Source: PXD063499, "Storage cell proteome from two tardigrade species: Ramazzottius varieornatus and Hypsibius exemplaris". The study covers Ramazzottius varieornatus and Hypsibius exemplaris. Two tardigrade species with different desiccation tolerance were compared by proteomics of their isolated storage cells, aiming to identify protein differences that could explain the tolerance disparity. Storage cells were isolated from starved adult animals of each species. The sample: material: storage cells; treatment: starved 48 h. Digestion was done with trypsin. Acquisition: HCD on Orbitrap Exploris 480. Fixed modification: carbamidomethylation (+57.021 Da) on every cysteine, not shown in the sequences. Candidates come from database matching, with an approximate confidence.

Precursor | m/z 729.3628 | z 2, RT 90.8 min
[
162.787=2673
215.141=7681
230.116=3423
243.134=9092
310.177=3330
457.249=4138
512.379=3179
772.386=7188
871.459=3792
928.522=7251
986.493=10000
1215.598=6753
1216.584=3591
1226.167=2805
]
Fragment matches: [(310.177, "y2"), (457.249, "y3"), (772.386, "y6"), (871.459, "y7"), (986.493, "y8"), (1215.598, "y10"), (243.134, "b2"), (215.141, "a2"), (230.116, "int(TQ)")]
Putative peptide: IETQDVSDLFYK (99%)
Theoretical neutral mass: 1456.7086 Da | Mass error: +1.7 ppm | Matched intensity: 74% | Bond coverage: 6 of 11